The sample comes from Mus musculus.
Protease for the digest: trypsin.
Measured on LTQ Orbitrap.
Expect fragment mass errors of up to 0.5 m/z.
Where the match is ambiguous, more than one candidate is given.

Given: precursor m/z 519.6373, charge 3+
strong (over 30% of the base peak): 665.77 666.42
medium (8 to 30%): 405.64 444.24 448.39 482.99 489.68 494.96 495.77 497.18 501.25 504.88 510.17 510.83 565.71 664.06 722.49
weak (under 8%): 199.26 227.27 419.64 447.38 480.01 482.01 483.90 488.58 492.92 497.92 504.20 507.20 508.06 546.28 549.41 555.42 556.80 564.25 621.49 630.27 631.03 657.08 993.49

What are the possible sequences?
LLAEHPPHLTPGIR(+6)
Reliability: almost certain

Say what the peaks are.
199.26 a2, 227.27 b2, 448.39 y4, 497.18 y9^2+, 504.88 b9^2+, 549.41 y5, 555.42 b10^2+, 564.25 b5, 565.71 y10^2+, 621.49 y11-H2O^2+, 657.08 y12-H2O^2+, 665.77 y12^2+, 722.49 y13^2+, 993.49 y9

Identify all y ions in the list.
y4, y5, y9, y10, y12 and y13.

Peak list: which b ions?
b2, b5, b9 and b10.